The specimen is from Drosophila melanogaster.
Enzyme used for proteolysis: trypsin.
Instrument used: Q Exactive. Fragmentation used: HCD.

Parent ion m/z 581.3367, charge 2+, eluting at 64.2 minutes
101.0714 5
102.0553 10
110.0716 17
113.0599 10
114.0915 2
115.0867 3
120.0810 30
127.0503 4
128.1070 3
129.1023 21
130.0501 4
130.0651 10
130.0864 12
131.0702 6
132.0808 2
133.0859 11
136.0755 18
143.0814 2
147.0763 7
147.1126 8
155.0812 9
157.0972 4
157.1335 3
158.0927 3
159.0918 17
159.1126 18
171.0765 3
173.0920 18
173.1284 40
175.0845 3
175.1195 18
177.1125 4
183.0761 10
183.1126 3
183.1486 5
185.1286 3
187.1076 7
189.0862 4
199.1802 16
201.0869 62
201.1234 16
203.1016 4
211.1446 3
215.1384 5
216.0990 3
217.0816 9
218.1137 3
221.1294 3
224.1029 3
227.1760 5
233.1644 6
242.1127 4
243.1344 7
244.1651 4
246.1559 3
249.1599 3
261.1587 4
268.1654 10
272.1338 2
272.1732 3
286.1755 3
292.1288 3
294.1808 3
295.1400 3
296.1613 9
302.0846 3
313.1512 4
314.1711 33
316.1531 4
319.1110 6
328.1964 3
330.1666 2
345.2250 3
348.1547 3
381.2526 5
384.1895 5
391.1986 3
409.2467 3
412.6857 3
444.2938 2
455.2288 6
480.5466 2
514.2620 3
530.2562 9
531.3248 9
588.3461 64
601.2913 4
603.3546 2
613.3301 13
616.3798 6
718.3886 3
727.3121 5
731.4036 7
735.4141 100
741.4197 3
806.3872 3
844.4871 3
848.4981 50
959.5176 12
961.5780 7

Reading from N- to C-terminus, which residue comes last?
Arginine, i.e. R.

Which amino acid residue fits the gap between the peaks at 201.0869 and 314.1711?
The gap comes to 113.0842. The residue that fits is leucine or isoleucine (L/I), residue mass 113.0841.

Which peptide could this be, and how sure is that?
EAIIFGSVVAR
Reliability: 99%

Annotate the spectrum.
735.4141 [y7], 588.3461 [y6], 201.0869 [b2], 848.4981 [y8], 314.1711 [b3], 120.0810 [Imm-F], 173.0920 [a2], 175.1195 [y1], 159.1126 [int SV-CO], 199.1802 [int II-CO], 613.3301 [b6-H2O], 102.0553 [a1], 183.0761 [b2-H2O], 296.1613 [b3-H2O], 531.3248 [y5], 961.5780 [y9], 187.1076 [int SV], 233.1644 [int IF-CO], 227.1760 [int II], 261.1587 [int IF], 292.1288 [int FGS], 409.2467 [b4-H2O], 328.1964 [y3-NH3], 185.1286 [int AI], 345.2250 [y3], 157.1335 [int AI-CO], 286.1755 [a3], 391.1986 [int FGSV], 158.0927 [y1-NH3], 246.1559 [y2], 444.2938 [y4]